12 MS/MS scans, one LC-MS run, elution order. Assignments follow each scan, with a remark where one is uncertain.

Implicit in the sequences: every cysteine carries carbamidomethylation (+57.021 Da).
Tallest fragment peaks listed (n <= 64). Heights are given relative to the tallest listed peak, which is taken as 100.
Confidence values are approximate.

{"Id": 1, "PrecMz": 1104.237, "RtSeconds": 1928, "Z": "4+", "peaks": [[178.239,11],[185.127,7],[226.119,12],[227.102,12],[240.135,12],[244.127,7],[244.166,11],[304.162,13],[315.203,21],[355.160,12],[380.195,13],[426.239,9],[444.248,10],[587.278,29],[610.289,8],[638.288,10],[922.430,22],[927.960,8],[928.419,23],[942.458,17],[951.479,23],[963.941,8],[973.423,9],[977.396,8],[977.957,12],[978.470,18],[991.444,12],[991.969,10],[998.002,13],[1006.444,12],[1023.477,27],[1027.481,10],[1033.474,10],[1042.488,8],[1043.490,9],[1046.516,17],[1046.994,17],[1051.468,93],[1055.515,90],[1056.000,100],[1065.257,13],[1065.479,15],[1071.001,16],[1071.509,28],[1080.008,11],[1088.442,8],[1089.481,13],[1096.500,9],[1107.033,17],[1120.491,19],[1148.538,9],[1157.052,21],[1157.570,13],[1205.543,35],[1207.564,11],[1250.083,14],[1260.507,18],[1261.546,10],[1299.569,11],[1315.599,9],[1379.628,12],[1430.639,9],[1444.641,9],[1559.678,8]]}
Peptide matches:
1. [-17.0265]-QTPERPTEEPGPQEEEGETAGEAPQVHHAATERTS[+79.9663]PGEER - more likely than not
2. [-17.0265]-QTPERPTEEPGPQEEEGETAGEAPQVHHAATERT[+79.9663]SPGEER - less likely
Fragment assignments for the first candidate: int AAT-18 = 226.119 | int AAT = 244.127 | y2 = 304.162 | int PQE = 355.160 | int PGPQ = 380.195 | y5 = 587.278 | b8 = 922.430 | y17-98(2+) = 942.458 | y17(2+) = 991.444 | a9 = 1023.477 | b9-18 = 1033.474 | y9-98 = 1042.488 | y9-98 13C = 1043.490 | b9 = 1051.468 | y20-98(2+) = 1071.001 | y20-98(2+) 13C = 1071.509 | y30(3+) = 1089.481 | b10 = 1148.538 | y22-98(2+) = 1157.052 | b11 = 1205.543 | y24-98(2+) = 1250.083 | y23-18(2+) = 1261.546 | b13 = 1430.639 | b14 = 1559.678

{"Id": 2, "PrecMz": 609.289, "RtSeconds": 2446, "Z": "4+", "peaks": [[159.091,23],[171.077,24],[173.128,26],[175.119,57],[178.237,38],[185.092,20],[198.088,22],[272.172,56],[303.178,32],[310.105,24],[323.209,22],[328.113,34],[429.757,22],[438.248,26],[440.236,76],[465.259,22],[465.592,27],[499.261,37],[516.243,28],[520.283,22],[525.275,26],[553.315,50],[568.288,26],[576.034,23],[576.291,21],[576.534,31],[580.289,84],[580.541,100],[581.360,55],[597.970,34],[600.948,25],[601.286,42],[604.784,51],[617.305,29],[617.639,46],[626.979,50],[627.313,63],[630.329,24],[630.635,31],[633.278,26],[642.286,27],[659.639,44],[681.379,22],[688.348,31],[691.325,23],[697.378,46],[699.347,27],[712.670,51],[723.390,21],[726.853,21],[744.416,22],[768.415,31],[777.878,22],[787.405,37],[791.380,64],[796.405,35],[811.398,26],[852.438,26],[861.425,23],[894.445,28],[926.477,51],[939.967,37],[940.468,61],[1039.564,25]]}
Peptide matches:
1. QSELSAEES[+79.9663]PEKLGTSQLHQR - highly likely
2. QSELS[+79.9663]AEESPEKLGTSQLHQR - less likely
Modifications: phosphorylation on S9
Fragment assignments for the first candidate: y1 = 175.119 | b2-18 = 198.088 | y2 = 303.178 | b3-17 = 328.113 | y3 = 440.236 | y12(3+) = 465.259 | y12(3+) 13C = 465.592 | y9(2+) = 520.283 | y4 = 553.315 | prec-18(4+) = 604.784 | y16(3+) = 630.635 | y17(3+) = 659.639 | y5 = 681.379 | y12(2+) = 697.378 | y6 = 768.415 | y14-98(2+) = 796.405 | y7-17 = 852.438 | y8 = 926.477 | y17-98(2+) = 939.967 | y17-98(2+) 13C = 940.468 | y9 = 1039.564

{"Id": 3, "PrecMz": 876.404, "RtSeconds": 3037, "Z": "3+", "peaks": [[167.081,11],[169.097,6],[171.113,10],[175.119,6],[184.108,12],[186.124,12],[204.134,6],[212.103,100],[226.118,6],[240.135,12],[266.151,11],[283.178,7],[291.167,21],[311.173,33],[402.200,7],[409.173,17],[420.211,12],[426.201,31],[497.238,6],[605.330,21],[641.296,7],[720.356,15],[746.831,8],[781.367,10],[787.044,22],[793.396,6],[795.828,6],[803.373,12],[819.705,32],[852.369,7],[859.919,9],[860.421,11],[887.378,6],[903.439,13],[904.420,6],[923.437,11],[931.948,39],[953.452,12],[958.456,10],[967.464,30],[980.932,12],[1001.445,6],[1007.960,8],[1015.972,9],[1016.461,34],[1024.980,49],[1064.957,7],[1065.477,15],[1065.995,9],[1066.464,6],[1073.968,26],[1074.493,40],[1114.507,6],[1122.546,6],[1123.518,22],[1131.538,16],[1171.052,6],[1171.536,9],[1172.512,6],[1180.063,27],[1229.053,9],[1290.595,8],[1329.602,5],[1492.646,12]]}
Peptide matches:
1. AVPNVDAGSIISDTERS[+79.9663]DDGKESGK - more likely than not
2. AVPNVDAGSIISDT[+79.9663]ERSDDGKESGK - less likely
3. AVPNVDAGSIIS[+79.9663]DTERSDDGKESGK - less likely
Fragment assignments for the first candidate: b2 = 171.113 | int PN-28 = 184.108 | y2-18 = 186.124 | y2 = 204.134 | int PN = 212.103 | y3 = 291.167 | int VPN = 311.173 | y4-18 = 402.200 | y4 = 420.211 | int PNVD = 426.201 | int PNVDA = 497.238 | y6 = 605.330 | y7 = 720.356 | y14-98(2+) = 746.831 | b9-18 = 793.396 | y14(2+) = 795.828 | y15-98(2+) = 803.373 | y23(3+) = 819.705 | y15(2+) = 852.369 | y16-98(2+) = 859.919 | y16-98(2+) 13C = 860.421 | y17-98(2+) = 903.439 | y9-98 = 904.420 | y18-98(2+) = 931.948 | y19-98(2+) = 967.464 | y18(2+) = 980.932 | y19-17(2+) = 1007.960 | y19(2+) = 1016.461 | y20-98(2+) = 1024.980 | y20-18(2+) = 1064.957 | y20(2+) = 1073.968 | y21-98(2+) = 1074.493 | y21-18(2+) = 1114.507 | y21(2+) = 1123.518 | y22-98(2+) = 1131.538 | y22-18(2+) = 1171.536 | y23-98(2+) = 1180.063 | y23(2+) = 1229.053 | y12-98 = 1290.595 | y14-98 = 1492.646

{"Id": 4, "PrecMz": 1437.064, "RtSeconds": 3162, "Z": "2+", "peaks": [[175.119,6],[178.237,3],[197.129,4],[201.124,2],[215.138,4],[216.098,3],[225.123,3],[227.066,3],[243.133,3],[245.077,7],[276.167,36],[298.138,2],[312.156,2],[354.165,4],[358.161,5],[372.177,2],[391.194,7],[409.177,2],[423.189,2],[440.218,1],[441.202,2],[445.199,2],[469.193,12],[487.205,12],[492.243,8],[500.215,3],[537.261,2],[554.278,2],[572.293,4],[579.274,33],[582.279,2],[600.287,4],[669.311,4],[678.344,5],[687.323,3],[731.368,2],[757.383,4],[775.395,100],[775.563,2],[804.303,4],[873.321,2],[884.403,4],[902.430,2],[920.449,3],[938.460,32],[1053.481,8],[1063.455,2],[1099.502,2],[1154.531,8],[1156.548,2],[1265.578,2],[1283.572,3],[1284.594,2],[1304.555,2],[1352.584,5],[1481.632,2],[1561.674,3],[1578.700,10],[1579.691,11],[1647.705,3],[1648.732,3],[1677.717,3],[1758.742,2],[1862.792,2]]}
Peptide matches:
1. EIEDLSQSQS[+79.9663]PES[+79.9663]ETDYPVSTDTR - more likely than not
2. EIEDLSQS[+79.9663]QSPES[+79.9663]ETDYPVSTDTR - less likely
Fragment assignments for the first candidate: y1 = 175.119 | int PV = 197.129 | int LS = 201.124 | a2 = 215.138 | int SQ = 216.098 | b2-18 = 225.123 | int ED-18 = 227.066 | b2 = 243.133 | int ED = 245.077 | y2 = 276.167 | b3-18 = 354.165 | int IED = 358.161 | b3 = 372.177 | y3 = 391.194 | b4-18 = 469.193 | b4 = 487.205 | y4 = 492.243 | a5 = 572.293 | y5 = 579.274 | b5-18 = 582.279 | b5 = 600.287 | b6-18 = 669.311 | y6 = 678.344 | b6 = 687.323 | y7-18 = 757.383 | y7 = 775.395 | b8-18 = 884.403 | y8-18 = 920.449 | y8 = 938.460 | y9 = 1053.481 | b10-98 = 1099.502 | y10 = 1154.531 | y11-18 = 1265.578 | y11 = 1283.572 | y12-98 = 1352.584 | y13-98 = 1481.632 | y14-98 = 1578.700 | y14-98 13C = 1579.691

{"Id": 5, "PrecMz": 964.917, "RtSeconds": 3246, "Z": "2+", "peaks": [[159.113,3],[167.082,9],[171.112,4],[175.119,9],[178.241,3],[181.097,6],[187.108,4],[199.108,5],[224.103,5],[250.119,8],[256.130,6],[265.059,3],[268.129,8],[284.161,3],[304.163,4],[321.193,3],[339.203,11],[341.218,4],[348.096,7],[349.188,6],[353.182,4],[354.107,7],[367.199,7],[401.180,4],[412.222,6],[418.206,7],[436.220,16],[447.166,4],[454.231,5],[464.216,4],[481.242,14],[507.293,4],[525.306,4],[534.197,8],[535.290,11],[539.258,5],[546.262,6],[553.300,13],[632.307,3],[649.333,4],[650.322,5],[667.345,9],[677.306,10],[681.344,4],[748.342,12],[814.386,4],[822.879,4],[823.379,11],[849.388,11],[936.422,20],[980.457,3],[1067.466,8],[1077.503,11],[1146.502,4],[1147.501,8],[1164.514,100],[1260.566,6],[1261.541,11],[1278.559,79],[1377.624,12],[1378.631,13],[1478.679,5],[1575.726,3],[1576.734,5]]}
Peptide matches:
1. SVS[+79.9663]PTVNPMSTAMQNER - almost certain
Modifications: phosphorylation on S3
Fragment assignments: a2 = 159.113 | int PT-28 = 171.112 | y1 = 175.119 | int PT-18 = 181.097 | b2 = 187.108 | int PT = 199.108 | b3-98 = 256.130 | int S[+79.9663]P = 265.059 | y2 = 304.163 | b4-98 = 353.182 | b3 = 354.107 | y3-17 = 401.180 | int PTVN = 412.222 | y3 = 418.206 | b5-98 = 454.231 | b5-18 = 534.197 | y4 = 546.262 | b6-98 = 553.300 | b7-98 = 667.345 | y5 = 677.306 | y6 = 748.342 | y15-98(2+) = 822.879 | y7 = 849.388 | y8 = 936.422 | y9 = 1067.466 | y10-18 = 1146.502 | y10-17 = 1147.501 | y10 = 1164.514 | y11-17 = 1261.541 | y11 = 1278.559 | y12 = 1377.624 | y12 13C = 1378.631 | y13 = 1478.679 | y14 = 1575.726 | y14 13C = 1576.734

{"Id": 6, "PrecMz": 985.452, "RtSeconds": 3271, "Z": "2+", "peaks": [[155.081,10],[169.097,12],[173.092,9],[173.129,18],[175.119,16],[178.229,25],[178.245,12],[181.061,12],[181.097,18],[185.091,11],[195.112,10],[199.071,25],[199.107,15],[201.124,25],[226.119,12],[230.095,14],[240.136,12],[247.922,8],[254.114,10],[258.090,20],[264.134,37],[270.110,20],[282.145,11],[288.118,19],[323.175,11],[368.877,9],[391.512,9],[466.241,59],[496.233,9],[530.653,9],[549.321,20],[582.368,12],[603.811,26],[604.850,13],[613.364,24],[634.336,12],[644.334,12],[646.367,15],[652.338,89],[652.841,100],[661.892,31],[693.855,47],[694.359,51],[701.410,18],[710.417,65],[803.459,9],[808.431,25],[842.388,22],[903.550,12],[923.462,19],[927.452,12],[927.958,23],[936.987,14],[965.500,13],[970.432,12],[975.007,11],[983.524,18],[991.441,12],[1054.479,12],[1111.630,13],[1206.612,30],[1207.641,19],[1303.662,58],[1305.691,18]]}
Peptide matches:
1. [+42.0106]-SSAPTT[+79.9663]PPSVDKVDGFSR - highly likely
Modifications: acetylation on the N-terminus and phosphorylation on T6
Fragment assignments: y1 = 175.119 | b2-18 = 199.071 | int PPS-18 = 264.134 | b3-18 = 270.110 | int PPS = 282.145 | b3 = 288.118 | y4 = 466.241 | y11(2+) = 603.811 | y12(2+) = 652.338 | y12(2+) 13C = 652.841 | y13-98(2+) = 693.855 | y13-98(2+) 13C = 694.359 | y7 = 808.431 | y8 = 923.462 | y11 = 1206.612 | y12 = 1303.662

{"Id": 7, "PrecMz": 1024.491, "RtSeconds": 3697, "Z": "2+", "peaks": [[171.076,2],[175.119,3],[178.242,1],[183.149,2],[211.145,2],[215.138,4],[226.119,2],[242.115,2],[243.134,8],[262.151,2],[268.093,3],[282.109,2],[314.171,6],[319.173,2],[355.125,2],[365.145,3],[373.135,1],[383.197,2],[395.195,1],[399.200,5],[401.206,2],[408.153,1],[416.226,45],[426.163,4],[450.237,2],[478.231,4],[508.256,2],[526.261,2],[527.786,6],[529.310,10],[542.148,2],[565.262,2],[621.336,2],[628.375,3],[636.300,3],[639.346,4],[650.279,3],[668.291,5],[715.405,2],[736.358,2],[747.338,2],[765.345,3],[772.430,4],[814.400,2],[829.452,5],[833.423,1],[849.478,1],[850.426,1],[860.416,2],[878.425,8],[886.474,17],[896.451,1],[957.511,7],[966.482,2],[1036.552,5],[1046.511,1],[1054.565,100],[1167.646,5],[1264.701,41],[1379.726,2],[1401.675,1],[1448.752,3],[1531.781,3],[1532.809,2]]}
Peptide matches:
1. LEASTS[+79.9663]DPLPAGGGSVLPGSR - more likely than not
2. LEAST[+79.9663]SDPLPAGGGSVLPGSR - less likely
Fragment assignments for the first candidate: y1 = 175.119 | int PL-28 = 183.149 | int PL = 211.145 | a2 = 215.138 | int PAG = 226.119 | int PGS = 242.115 | b2 = 243.134 | y2 = 262.151 | b3 = 314.171 | y3 = 319.173 | b4-18 = 383.197 | y4-17 = 399.200 | b4 = 401.206 | y4 = 416.226 | y12(2+) = 527.786 | y5 = 529.310 | y6 = 628.375 | y7 = 715.405 | y8 = 772.430 | y9 = 829.452 | y10 = 886.474 | y11 = 957.511 | y12-18 = 1036.552 | y12 = 1054.565 | y13 = 1167.646 | y14 = 1264.701 | y15 = 1379.726 | y16-98 = 1448.752

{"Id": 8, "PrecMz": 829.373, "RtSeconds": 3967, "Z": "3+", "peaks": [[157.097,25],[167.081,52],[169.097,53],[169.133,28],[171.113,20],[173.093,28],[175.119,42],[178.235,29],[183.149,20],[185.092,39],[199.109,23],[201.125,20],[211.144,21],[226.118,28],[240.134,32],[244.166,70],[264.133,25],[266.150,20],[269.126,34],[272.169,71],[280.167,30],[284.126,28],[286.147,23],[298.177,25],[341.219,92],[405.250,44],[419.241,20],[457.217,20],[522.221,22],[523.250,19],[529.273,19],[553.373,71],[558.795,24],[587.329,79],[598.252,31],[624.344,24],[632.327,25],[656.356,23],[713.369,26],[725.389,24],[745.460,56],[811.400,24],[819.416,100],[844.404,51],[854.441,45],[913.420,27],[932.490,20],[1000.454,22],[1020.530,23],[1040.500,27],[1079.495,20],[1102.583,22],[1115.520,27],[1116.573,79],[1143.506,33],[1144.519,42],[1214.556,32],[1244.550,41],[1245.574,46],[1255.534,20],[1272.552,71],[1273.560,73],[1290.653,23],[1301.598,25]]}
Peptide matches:
1. ERPQLTECEEPSIYS[+79.9663]PAFPR - almost certain
Modifications: phosphorylation on S15
Fragment assignments: y1 = 175.119 | b2-17 = 269.126 | y2 = 272.169 | int PSI-18 = 280.167 | b2 = 286.147 | int PSI = 298.177 | y3 = 419.241 | y10-98(2+) = 558.795 | y5 = 587.329 | b5 = 624.344 | y6-98 = 656.356 | b6 = 725.389 | y7-98 = 819.416 | b7 = 854.441 | y8-98 = 932.490 | y10-98 = 1116.573 | b9 = 1143.506 | y10 = 1214.556 | a10 = 1244.550 | b10-17 = 1255.534 | b10 = 1272.552 | b10 13C = 1273.560

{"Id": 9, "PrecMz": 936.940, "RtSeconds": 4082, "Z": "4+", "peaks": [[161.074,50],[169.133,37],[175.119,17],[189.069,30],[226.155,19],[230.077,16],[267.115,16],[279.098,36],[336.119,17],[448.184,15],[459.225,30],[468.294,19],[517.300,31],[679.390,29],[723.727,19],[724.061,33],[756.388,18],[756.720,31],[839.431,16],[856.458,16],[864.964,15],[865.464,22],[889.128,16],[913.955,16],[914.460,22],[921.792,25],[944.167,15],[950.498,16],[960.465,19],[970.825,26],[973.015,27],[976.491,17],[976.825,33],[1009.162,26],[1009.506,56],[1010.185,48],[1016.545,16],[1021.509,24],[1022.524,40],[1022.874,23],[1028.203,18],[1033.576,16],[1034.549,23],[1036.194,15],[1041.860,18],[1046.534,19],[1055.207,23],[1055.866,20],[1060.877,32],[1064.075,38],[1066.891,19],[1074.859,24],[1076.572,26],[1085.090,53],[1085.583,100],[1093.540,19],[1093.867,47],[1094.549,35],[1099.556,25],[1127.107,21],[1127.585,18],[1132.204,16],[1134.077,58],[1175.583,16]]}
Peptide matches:
1. GMYDGPVFDLTTT[+79.9663]PKGGTPAGSTRGS[+79.9663]PTRPNPPVR - about even
2. GMYDGPVFDLT[+79.9663]TTPKGGTPAGSTRGS[+79.9663]PTRPNPPVR - less likely
3. GMYDGPVFDLTTT[+79.9663]PKGGTPAGS[+79.9663]TRGSPTRPNPPVR - less likely
4. GMYDGPVFDLTT[+79.9663]TPKGGTPAGSTRGS[+79.9663]PTRPNPPVR - less likely
Fragment assignments for the first candidate: a2 = 161.074 | y1 = 175.119 | b2 = 189.069 | int YDG = 336.119 | int PVFD = 459.225 | y4 = 468.294 | y9(2+) = 517.300 | y6 = 679.390 | y22(3+) = 756.388 | y22(3+) 13C = 756.720 | y17-98(2+) = 864.964 | y17-98(2+) 13C = 865.464 | y17(2+) = 913.955 | y17(2+) 13C = 914.460 | y26(3+) = 921.792 | y28(3+) = 1009.162 | y28(3+) 13C = 1009.506 | y20(2+) = 1021.509 | y22-98(2+) = 1085.090 | y22-98(2+) 13C = 1085.583 | y31(3+) = 1093.540 | y31(3+) 13C = 1093.867 | y22(2+) = 1134.077 | y23-98(2+) = 1175.583

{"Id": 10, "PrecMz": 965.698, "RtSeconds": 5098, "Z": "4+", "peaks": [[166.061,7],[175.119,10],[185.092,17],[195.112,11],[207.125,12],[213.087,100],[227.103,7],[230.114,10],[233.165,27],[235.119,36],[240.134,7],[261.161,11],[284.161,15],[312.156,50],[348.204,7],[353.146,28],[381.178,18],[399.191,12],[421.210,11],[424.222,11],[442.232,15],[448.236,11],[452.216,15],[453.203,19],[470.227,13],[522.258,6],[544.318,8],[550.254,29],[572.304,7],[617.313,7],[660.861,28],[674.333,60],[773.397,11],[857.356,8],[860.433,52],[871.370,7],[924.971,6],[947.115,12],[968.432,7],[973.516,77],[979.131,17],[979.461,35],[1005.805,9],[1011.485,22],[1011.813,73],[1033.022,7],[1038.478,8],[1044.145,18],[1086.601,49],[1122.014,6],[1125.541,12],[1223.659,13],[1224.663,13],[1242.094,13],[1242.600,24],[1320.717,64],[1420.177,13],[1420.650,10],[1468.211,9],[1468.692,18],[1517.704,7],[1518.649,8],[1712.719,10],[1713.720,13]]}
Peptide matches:
1. FLPDVSAPPPEEPHS[+79.9663]DSEGAGSGAQPHLLSVPELCR - about even
2. FLPDVS[+79.9663]APPPEEPHSDSEGAGSGAQPHLLSVPELCR - less likely
3. FLPDVSAPPPEEPHSDS[+79.9663]EGAGSGAQPHLLSVPELCR - less likely
Fragment assignments for the first candidate: y1 = 175.119 | a2 = 233.165 | b2 = 261.161 | int SVP = 284.161 | int PDV = 312.156 | int PHL = 348.204 | int PDVS = 399.191 | int PPPE = 421.210 | y3 = 448.236 | int PPEE = 453.203 | int PDVSA = 470.227 | a5 = 544.318 | int PPPEE = 550.254 | b5 = 572.304 | y11(2+) = 660.861 | y5 = 674.333 | y6 = 773.397 | y7 = 860.433 | y18(2+) = 924.971 | y8 = 973.516 | y20(2+) = 1033.022 | y29(3+) = 1044.145 | y9 = 1086.601 | b23-98(2+) = 1122.014 | y10 = 1223.659 | y10 13C = 1224.663 | y24-98(2+) = 1242.094 | y24-98(2+) 13C = 1242.600 | y11 = 1320.717 | y28-98(2+) = 1468.211

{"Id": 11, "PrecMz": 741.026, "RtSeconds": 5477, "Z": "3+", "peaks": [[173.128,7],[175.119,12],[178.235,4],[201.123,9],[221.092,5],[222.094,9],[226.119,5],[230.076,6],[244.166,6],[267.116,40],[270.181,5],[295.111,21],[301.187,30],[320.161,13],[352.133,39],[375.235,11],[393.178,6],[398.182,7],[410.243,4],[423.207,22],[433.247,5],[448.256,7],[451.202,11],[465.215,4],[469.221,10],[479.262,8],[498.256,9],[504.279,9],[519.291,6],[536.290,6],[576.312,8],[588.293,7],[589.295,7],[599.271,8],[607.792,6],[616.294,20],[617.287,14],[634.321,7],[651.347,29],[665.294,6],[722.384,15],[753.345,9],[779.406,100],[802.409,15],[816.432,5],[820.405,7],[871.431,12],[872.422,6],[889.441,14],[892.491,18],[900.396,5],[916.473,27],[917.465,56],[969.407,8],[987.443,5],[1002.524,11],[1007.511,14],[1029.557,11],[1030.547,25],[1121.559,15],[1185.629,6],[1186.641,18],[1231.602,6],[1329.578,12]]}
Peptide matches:
1. [-17.0265]-QGLKS[+79.9663]PPESLNDLGAFESLR - almost certain
Modifications: cyclisation to pyroglutamate on the N-terminus and phosphorylation on S5
Fragment assignments: int SL-28 = 173.128 | y1 = 175.119 | int SL = 201.123 | int ND = 230.076 | y3 = 375.235 | b4 = 410.243 | b5-98 = 479.262 | y4 = 504.279 | b6-98 = 576.312 | y5-17 = 634.321 | y5 = 651.347 | b12(2+) = 665.294 | y6 = 722.384 | y7 = 779.406 | b8-98 = 802.409 | b9-98 = 889.441 | y8 = 892.491 | b9-18 = 969.407 | b10-98 = 1002.524 | y9 = 1007.511 | y10 = 1121.559 | b12-98 = 1231.602 | b12 = 1329.578
Probable second peptide in the scan: MYGVLPWNAFPGK (2+), giving b2 = 295.111 | y3 = 301.187 | b3 = 352.133 | y4 = 448.256 | b4 = 451.202 | y5 = 519.291 | y8 = 916.473 | y9 = 1029.557

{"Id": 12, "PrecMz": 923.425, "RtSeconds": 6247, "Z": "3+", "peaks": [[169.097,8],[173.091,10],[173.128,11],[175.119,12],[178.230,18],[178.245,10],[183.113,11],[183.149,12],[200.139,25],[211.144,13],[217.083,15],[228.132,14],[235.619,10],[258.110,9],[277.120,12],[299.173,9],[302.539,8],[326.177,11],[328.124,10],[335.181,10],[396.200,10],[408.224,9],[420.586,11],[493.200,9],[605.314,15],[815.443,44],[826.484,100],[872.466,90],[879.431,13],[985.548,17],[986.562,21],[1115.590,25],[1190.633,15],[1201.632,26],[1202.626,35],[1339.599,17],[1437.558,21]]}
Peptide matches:
1. KGSLS[+79.9663]IEDTFES[+79.9663]ISELGPLELMGR - less likely
2. KGS[+79.9663]LSIEDTFES[+79.9663]ISELGPLELMGR - less likely
3. KGS[+79.9663]LS[+79.9663]IEDTFESISELGPLELMGR - less likely
4. KGSLS[+79.9663]IEDT[+79.9663]FESISELGPLELMGR - less likely
Fragment assignments for the first candidate: b2-17 = 169.097 | y1 = 175.119 | b5-98(2+) = 228.132 | b5(2+) = 277.120 | y7(2+) = 408.224 | y5 = 605.314 | y7 = 815.443 | y8 = 872.466 | y9 = 985.548 | y11 = 1201.632 | y11 13C = 1202.626

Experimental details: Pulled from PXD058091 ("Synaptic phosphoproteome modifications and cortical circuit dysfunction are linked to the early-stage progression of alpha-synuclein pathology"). The sample was prepared from Mus musculus. The sample: strain: C57; material: sensorimotor cortex homogenate; treatment: monomeric alpha-synuclein (control); time: 3 months post-injection; extract: phosphopeptide enrichment (PolyMAC). Proteolysis was carried out with trypsin. Fragment spectra were generated by HCD and measured on Orbitrap Fusion Lumos.